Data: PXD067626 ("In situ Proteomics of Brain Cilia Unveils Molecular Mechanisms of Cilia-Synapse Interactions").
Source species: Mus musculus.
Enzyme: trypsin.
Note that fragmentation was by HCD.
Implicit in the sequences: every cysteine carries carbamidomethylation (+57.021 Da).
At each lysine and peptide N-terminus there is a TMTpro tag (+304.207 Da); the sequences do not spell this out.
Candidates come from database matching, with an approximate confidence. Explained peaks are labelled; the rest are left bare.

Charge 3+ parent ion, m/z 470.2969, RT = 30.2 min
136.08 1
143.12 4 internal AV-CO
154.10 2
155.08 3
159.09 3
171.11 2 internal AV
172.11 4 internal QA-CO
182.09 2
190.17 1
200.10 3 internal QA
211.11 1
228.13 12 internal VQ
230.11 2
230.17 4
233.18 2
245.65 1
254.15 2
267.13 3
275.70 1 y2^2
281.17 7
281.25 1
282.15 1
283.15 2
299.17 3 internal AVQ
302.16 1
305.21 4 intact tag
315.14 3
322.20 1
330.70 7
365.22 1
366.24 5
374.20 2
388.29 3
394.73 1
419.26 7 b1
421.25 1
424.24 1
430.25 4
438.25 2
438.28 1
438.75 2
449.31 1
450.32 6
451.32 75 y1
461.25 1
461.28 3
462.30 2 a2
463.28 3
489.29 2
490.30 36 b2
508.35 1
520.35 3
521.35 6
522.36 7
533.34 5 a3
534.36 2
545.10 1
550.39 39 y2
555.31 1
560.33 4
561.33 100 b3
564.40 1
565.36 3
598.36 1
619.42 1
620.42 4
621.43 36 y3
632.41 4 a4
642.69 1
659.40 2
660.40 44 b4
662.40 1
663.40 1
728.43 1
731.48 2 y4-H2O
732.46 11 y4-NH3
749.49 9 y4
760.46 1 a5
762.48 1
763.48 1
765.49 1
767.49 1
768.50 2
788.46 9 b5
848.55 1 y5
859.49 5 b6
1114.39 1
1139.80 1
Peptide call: NAAVQAVK - secure
Formula: C50[13C]14H111N13[15N]4O17; Calculated monoisotopic mass: 1407.8695 Da; Share of listed intensity explained: 74%; Bonds covered: 7 of 7; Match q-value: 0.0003; Protein: MICOS complex subunit Mic60 (Immt, Q8CAQ8); Protein positions: 242-249; Protein's organism: Mus musculus; Specificity: one end was not made by the enzyme